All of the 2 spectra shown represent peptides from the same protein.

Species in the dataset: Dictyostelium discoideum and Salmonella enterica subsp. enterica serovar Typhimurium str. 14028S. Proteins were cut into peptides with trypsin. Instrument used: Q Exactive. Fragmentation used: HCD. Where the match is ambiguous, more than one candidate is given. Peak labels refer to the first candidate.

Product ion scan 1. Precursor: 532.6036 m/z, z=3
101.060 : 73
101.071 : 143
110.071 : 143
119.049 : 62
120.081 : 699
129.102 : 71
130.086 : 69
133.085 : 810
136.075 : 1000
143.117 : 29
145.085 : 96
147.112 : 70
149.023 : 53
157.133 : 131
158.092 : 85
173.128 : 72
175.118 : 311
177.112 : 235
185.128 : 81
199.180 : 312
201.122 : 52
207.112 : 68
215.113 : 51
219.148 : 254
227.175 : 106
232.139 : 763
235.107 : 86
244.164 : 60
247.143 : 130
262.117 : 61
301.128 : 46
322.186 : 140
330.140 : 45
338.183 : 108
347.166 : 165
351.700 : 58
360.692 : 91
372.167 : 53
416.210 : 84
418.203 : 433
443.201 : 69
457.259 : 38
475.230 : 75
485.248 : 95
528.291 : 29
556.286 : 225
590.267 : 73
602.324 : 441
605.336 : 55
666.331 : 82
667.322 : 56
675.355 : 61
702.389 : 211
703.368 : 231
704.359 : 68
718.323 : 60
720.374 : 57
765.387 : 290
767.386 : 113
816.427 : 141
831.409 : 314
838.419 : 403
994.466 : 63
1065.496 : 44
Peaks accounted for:
immonium Y	136.075
y(2)	232.139
immonium F	120.081
y(6)	602.324
y(4)	418.203
b(7)	831.409
y(1)	175.118
y(7)	765.387
b(5)	556.286
y(3)	347.166
immonium H	110.071
immonium Q	101.071
b(3)	322.186
a(2)	157.133
b(4)	485.248
YA internal	235.107
y(1)-NH3	158.092
b(7)(2+)	416.210
b(2)	185.128
AHYA internal	443.201
YA-CO internal	207.112
b(8)	994.466
AHY internal	372.167
y(2)-NH3	215.113
HY internal	301.128
y(3)-NH3	330.140
a(5)	528.291
Best match: IAHYAFQYALAN[+0.9840]GR
Estimated probability: 99%

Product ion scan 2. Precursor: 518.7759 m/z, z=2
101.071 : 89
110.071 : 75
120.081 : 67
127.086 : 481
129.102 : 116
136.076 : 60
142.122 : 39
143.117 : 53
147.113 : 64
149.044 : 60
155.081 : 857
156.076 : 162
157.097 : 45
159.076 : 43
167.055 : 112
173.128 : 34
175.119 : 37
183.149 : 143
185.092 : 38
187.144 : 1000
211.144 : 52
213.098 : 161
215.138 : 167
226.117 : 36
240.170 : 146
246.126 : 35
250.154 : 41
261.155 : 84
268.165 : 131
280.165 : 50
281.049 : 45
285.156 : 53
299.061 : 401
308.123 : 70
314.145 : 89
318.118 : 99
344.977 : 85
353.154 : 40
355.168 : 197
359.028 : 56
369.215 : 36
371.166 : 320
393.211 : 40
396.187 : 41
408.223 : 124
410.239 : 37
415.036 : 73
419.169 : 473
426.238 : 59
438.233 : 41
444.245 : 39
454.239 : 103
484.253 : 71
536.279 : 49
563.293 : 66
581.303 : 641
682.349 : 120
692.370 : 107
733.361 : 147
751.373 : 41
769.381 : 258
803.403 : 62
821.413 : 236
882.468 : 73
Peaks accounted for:
b(2)	155.081
y(6)	581.303
a(2)	127.086
y(4)	371.166
y(8)	769.381
y(1)	156.076
y(2)	213.098
a(3)	240.170
PI-CO internal	183.149
b(3)	268.165
y(7)	682.349
y(3)	314.145
immonium H	110.071
y(9)	882.468
y(5)	484.253
y(6)-H2O	563.293
PI internal	211.144
GT internal	159.076
b(3)-H2O	250.154
y(8)-H2O	751.373
b(5)-H2O	438.233
y(4)-H2O	353.154
TPIG internal	369.215
Best match: GPISTPIGTGH
Estimated probability: 99%

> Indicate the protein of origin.
Isocitrate dehydrogenase [NAD] regulatory subunit A, mitochondrial (idhA, Q55BI2, Dictyostelium discoideum).

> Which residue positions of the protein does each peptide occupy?
GPISTPIGTGH (83-93), IAHYAFQYALANGR (165-178).

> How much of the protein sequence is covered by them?
Coverage: 25 of 354 residues, 7%.